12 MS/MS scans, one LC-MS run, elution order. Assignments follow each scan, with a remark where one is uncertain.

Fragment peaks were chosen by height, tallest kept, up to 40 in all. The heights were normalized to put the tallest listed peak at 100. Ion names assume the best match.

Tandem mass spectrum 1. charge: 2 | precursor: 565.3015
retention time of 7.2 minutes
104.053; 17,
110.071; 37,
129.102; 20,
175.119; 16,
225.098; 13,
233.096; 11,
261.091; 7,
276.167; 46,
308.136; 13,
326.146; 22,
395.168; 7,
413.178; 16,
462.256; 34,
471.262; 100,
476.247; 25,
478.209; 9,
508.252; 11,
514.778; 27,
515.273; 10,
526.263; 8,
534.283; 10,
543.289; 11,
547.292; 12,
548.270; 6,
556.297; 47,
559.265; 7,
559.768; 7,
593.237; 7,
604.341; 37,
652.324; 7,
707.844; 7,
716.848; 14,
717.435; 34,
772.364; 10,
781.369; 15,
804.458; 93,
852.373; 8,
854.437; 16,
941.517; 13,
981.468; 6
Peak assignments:
- y1 +R, 175.119
- y2 +T, 276.167
- y4 +AE, 476.247
- y5 +K, 604.341
- y7 +SL, 804.458
- y8 +H, 941.517
- y8(2+), 471.262
- y9(2+) +S, 514.778
- b3 +TSH, 326.146
- b4 +S, 413.178
- b5 +L, 526.263
- b8 +KAE, 854.437
- y8-18(2+), 462.256
- b3-18, 308.136
- b4-18, 395.168
- b5-18, 508.252
- parent-18(2+), 556.297
- int. SH, 225.098
- imm(H), 110.071
Proposed sequence: TSHSLKAETR 0.99
Chemical formula: C46H80N16O17 | Peptide ends: one end was not made by the enzyme | Stretches of unproven order: A7-E8

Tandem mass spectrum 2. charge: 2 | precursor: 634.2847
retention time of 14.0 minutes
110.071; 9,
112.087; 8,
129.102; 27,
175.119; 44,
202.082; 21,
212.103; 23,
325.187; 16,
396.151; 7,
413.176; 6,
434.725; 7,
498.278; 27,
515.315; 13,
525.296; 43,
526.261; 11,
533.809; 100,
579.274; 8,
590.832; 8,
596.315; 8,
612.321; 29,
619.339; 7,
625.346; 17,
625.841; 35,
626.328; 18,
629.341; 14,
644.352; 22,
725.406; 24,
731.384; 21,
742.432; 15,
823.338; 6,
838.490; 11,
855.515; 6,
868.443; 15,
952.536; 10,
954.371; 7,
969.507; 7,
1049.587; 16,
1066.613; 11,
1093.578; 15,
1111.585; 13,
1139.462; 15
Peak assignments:
- y1 +R, 175.119
- y4 +MVC(pam), 579.274
- y6 +ED, 823.338
- y7 +M, 954.371
- y9 +GQ, 1139.462
- imm(R-17), 112.087
Proposed sequence: KGQMEDMVC(pam)R 0.40 / anything else 0.60

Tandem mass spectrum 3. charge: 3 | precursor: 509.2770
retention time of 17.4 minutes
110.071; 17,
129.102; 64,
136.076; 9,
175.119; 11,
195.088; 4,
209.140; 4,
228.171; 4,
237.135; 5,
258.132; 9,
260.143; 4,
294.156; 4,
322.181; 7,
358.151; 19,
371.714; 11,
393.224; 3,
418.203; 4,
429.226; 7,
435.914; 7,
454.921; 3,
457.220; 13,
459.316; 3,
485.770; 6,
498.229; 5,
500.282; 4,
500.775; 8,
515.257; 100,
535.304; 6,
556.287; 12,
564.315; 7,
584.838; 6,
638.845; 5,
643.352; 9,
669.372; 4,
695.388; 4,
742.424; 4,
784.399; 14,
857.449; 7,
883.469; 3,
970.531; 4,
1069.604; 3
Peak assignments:
- y1 +R, 175.119
- y3 +NE, 418.203
- y4 +P, 515.257
- y4(2+), 258.132
- y5 +K, 643.352
- y5(2+), 322.181
- y6 +V, 742.424
- y6(2+), 371.714
- y7 +D, 857.449
- y7(2+), 429.226
- y8 +I, 970.531
- y8(2+), 485.770
- y9 +V, 1069.604
- y9(2+), 535.304
- y10(2+) +V, 584.838
- y11(3+) +H, 435.914
- y12(3+) +G, 454.921
- b3 +YGH, 358.151
- b4 +V, 457.220
- b5 +V, 556.287
- b6 +I, 669.372
- b7 +D, 784.399
- b8 +V, 883.469
- y4-17, 498.229
- int. GH, 195.088
- int. HV-28, 209.140
- int. VK, 228.171
- int. HV, 237.135
- int. GHV, 294.156
- int. GHVV, 393.224
- imm(H), 110.071
- imm(Y), 136.076
Proposed sequence: YGHVVIDVKPNER 0.99
Chemical formula: C68H108N20O20 | Peptide ends: one end was not made by the enzyme | Stretches of unproven order: N11-E12

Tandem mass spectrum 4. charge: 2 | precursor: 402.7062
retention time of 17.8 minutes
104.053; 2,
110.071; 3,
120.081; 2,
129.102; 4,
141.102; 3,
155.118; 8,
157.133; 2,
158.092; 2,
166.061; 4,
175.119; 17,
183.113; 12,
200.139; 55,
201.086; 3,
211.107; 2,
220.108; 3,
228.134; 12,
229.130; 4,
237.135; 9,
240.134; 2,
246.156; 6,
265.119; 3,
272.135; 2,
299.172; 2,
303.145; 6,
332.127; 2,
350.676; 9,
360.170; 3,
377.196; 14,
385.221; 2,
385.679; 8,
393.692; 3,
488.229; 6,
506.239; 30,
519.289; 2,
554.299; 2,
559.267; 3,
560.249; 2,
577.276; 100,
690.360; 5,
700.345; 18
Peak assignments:
- y1 +R, 175.119
- y2 +A, 246.156
- y3 +M, 377.196
- y4 +E, 506.239
- y5 +A, 577.276
- y6 +L, 690.360
- b2 +NL, 228.134
- b3 +A, 299.172
- y1-17, 158.092
- y2-17, 229.130
- y3-17, 360.170
- y4-18, 488.229
- y5-18, 559.267
- y5-17, 560.249
- b2-17, 211.107
- a2, 200.139
- int. AE, 201.086
- int. AEM, 332.127
- imm(M), 104.053
Proposed sequence: NLAEMAR 0.99
Chemical formula: C32H57N11O11S | Peptide ends: one end was not made by the enzyme | Stretches of unproven order: none

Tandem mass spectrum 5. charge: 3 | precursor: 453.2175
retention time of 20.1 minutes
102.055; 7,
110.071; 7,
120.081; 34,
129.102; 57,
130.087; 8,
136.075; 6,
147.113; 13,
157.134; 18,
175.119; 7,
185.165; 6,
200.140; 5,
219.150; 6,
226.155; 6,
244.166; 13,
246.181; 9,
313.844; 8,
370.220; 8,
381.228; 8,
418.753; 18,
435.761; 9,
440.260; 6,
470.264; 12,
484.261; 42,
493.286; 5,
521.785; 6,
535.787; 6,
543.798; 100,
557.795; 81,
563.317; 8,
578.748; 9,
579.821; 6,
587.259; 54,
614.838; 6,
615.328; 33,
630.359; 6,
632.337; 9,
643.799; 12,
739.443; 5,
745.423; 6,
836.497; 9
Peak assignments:
- y1 +R, 175.119
- y9(2+), 587.259
- y10(2+) +L, 643.799
- y9-17(2+), 578.748
- a2, 157.134
- imm(E), 102.055
- imm(F), 120.081
- imm(Y), 136.075
Proposed sequence: ALFREGENYCR 0.60 / anything else 0.40

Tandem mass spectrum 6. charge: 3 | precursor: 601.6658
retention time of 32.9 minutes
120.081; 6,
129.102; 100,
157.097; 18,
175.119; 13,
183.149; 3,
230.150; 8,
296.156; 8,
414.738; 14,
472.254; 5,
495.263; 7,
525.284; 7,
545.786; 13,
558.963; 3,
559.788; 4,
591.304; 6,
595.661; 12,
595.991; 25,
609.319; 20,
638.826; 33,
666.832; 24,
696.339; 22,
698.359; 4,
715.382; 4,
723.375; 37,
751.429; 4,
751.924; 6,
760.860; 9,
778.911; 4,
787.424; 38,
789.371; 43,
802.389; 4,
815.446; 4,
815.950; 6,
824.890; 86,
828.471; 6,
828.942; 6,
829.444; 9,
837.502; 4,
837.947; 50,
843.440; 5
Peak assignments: none
Proposed sequence: no confident match

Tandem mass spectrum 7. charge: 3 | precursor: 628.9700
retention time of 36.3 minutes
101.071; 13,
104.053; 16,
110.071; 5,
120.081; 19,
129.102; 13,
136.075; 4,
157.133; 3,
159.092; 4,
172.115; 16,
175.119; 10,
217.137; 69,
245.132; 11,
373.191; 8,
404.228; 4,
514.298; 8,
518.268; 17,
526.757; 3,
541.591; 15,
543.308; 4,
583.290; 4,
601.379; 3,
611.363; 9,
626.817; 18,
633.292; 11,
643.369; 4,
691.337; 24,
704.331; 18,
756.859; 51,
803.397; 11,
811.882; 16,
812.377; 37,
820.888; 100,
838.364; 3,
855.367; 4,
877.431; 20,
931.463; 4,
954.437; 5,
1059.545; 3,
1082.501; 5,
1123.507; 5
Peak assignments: none
Proposed sequence: none found

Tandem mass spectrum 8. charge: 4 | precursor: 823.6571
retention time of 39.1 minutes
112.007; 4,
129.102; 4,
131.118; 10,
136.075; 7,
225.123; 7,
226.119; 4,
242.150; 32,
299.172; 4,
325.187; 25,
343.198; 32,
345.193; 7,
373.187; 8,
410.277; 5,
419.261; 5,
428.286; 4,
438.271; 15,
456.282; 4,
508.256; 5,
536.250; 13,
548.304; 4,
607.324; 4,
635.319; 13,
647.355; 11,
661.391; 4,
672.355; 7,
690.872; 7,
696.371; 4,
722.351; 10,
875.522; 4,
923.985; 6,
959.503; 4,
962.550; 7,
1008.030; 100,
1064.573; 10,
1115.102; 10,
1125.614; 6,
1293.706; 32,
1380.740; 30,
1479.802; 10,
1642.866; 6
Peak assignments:
- y6, 696.371
- y1-18, 129.102
Proposed sequence: SPKTEVIDGVEHFVVSC(pam)GITSDSHPFFTGK 0.25 / anything else 0.75

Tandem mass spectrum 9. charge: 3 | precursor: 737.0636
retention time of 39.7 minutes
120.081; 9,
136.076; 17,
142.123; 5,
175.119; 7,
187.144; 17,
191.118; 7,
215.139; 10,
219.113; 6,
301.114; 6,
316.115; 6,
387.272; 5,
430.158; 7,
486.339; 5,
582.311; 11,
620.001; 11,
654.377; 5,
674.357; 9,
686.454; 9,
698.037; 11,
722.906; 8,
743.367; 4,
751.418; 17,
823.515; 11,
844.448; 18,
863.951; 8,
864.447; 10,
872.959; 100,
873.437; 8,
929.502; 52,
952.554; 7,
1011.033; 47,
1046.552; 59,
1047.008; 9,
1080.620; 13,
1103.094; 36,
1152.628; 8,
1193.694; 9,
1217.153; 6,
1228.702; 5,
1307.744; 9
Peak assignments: none
Proposed sequence: not identified

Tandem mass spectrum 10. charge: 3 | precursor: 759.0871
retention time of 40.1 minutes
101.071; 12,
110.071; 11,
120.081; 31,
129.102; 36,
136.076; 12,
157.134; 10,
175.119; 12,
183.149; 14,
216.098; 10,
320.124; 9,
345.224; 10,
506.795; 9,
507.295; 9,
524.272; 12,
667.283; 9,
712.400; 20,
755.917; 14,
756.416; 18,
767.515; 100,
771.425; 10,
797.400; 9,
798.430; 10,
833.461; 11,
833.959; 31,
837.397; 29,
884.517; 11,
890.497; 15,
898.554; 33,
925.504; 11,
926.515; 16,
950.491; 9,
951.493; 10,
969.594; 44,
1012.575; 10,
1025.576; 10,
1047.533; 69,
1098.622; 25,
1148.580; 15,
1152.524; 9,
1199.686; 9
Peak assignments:
- y1 +R, 175.119
- y5, 667.283
- y7 +GL, 837.397
- y8 +I, 950.491
- y9 +P, 1047.533
- y9(2+), 524.272
- y10 +T, 1148.580
- b7, 771.425
- b8 +L, 884.517
- b9 +Q, 1012.575
- b9(2+), 506.795
- b17-17(2+), 925.504
- imm(Q), 101.071
- b9(2+) isotope, 507.295
- y8 isotope, 951.493
Proposed sequence: DKAKTQVLQITPIGLMEMTR picked at isotope +2 0.90
Chemical formula: C98H173N27O30S2 | Stretches of unproven order: D1-V7, G14-L15, M16-T19

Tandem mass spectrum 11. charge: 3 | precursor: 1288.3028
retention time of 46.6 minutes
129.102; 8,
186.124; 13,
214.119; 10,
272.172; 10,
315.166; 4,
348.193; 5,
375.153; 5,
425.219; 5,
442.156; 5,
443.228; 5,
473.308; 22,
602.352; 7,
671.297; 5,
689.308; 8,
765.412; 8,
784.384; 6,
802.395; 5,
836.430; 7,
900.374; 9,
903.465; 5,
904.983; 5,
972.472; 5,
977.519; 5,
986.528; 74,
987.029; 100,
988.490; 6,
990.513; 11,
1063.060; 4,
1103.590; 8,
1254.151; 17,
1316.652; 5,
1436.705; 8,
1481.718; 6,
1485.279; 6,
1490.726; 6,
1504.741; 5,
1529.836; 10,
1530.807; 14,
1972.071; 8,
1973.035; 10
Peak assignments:
- y4, 473.308
- y5 +E, 602.352
- y14, 1529.836
- y14(2+), 765.412
- y18(2+), 986.528
- b2 +NV, 214.119
- b3 +T, 315.166
- b7, 689.308
- b8 +I, 802.395
- y1-18, 129.102
- y18-18(2+), 977.519
- b7-18, 671.297
- b8-18, 784.384
- b10-18, 972.472
- a2, 186.124
- int. TTGD, 375.153
- int. PDND, 442.156
- int. PPTF, 443.228
- y18(2+) isotope, 987.029
Proposed sequence: NVTTGDTITSPDNDICLEPPTFPETVISMAVEPKTK picked at isotope +2 0.50 / NVTTGDTITSPDN(deam)DICLEPPTFPETVISMAVEPKTK picked at isotope +1 0.40
The 1 Da shift has two readings: isotope or deamidation.

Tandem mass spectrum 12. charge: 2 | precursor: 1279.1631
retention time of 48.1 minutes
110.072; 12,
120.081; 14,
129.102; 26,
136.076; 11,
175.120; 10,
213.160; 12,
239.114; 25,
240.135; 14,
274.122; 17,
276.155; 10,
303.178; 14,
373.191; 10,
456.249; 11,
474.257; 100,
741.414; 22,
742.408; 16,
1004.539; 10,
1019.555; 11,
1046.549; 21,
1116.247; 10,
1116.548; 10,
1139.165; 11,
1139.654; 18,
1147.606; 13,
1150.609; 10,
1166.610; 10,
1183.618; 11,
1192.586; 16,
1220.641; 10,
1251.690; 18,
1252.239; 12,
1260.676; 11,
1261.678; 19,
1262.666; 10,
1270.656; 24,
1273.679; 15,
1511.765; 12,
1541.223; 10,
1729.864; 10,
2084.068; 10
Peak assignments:
- y2 +EK, 276.155
- y4 +PT, 474.257
- y7 +PAV, 741.414
- y10 +AFS, 1046.549
- y11 +H, 1183.618
- b3 +ACV, 274.122
- b4 +V, 373.191
- y1-18, 129.102
- y4-18, 456.249
- imm(H), 110.072
- imm(F), 120.081
Proposed sequence: ACVVFGQIADQLQHAFSPAVPTEK picked at isotope +1 0.80 / anything else 0.20

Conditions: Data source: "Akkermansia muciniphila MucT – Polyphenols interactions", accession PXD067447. Sample: Akkermansia muciniphila ATCC BAA-835. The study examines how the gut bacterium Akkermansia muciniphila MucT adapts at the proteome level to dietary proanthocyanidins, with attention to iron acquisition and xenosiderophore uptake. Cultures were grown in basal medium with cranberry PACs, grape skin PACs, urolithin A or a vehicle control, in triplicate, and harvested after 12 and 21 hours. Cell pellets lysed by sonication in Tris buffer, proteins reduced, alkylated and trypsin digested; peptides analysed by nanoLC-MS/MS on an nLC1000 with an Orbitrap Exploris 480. Sample conditions: strain: MucT (ATCC BAA-835); material: cells; medium: basal medium; treatment: vehicle control; time: 21 h. Protease: trypsin. MS instrument: Orbitrap Exploris 480 | fragmentation: HCD.